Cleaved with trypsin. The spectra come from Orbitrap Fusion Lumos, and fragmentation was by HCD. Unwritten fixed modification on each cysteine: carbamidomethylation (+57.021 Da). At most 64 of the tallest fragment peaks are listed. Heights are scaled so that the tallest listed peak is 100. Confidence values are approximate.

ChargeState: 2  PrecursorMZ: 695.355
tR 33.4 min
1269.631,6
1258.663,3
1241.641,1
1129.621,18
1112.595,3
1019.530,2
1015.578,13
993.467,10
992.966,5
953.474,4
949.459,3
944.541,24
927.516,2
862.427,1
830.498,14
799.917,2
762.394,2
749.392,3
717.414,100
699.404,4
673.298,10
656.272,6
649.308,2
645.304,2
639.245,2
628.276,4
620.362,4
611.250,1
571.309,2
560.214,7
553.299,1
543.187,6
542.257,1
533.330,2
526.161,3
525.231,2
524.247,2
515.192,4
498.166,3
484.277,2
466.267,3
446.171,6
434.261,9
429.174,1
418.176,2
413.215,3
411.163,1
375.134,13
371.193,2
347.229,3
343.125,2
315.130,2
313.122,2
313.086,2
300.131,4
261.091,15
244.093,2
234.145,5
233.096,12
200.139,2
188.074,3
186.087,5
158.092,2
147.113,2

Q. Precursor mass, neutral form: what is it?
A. With 1.00728 as the proton mass, (m/z − 1.00728) × 2 = 1388.695 Da.

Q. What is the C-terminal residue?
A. K = lysine.

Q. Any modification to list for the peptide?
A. No, none.

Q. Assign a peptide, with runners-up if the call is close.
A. MENANIPSVSLSK
Estimated probability: 99%
Lower-ranked matches: none found

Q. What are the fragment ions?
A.
* 717.41 = y7
* 944.54 = y9
* 1129.62 = y11
* 261.09 = b2
* 830.50 = y8
* 1015.58 = y10
* 375.13 = b3
* 233.10 = a2
* 673.30 = b6
* 434.26 = y4
* 560.21 = b5
* 543.19 = b5-NH3
* 446.17 = b4
* 656.27 = b6-NH3
* 234.15 = y2
* 186.09 = int(NA)
* 300.13 = int(NAN)
* 699.40 = y7-H2O
* 620.36 = y6
* 413.22 = int(NANI)
* 347.23 = y3
* 1112.60 = y11-NH3
* 1258.66 = y12
* 533.33 = y5
* 147.11 = y1
* 418.18 = a4
* 484.28 = int(PSVSL)
* 315.13 = int(ENA)
* 645.30 = a6
* 371.19 = int(PSVS)
* 244.09 = int(EN)
* 158.09 = int(NA-CO)
* 571.31 = int(PSVSLS)
* 927.52 = y9-NH3
* 429.17 = int(ENAN)
* 1241.64 = y12-NH3

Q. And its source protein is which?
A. Type II inositol 1,4,5-trisphosphate 5-phosphatase (INPP5B, P32019, Homo sapiens), residues 662 to 674.

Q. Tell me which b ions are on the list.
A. b2, b3, b4, b5 and b6.

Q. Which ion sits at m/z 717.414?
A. It is y7 at m/z 717.414: the last 7 residues (PSVSLSK), charge 1+.

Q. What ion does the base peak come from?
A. Identity of m/z 717.414: y7 - the last 7 residues (PSVSLSK), charge 1+.